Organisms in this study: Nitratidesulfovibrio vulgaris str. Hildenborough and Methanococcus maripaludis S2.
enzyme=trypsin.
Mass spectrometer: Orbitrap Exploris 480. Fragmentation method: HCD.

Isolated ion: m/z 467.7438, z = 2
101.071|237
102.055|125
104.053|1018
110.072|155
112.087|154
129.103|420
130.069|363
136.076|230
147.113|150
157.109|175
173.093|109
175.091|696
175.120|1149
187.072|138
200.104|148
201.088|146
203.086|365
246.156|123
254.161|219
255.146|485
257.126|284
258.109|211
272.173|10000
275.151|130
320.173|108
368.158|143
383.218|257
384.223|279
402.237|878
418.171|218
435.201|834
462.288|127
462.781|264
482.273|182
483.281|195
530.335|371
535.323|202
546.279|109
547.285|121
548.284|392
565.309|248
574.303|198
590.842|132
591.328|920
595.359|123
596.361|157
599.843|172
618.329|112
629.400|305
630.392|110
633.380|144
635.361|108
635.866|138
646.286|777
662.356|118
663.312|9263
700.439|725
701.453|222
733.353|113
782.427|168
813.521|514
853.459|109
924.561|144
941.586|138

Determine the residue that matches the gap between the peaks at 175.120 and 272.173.
Observed difference: 97.053. Matching residue: proline (P). Residue mass: 97.053.

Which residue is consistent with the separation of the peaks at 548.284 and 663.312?
Observed difference: 115.028. Matching residue: aspartate (D). Residue mass: 115.027.

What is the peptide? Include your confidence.
RYDLDPR - almost certain, 99%

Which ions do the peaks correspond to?
| m/z | ion |
|---|---|
| 112.087 | Imm-R-NH3 |
| 136.076 | Imm-Y |
| 157.109 | y1-H2O |
| 175.120 | y1 |
| 254.161 | y2-H2O |
| 255.146 | y2-NH3 |
| 272.173 | y2 |
| 320.173 | b2 |
| 418.171 | b3-NH3 |
| 435.201 | b3 |
| 482.273 | y4-H2O |
| 548.284 | b4 |
| 646.286 | b5-NH3 |
| 663.312 | b5 |
Likely co-fragmented peptide: MAEGAQLAVKPSAK [z=3] - y1 147.113, b2 203.086, y4 402.237, y5 530.335, y6 629.400, y7 700.439, y8 813.521, y9 941.586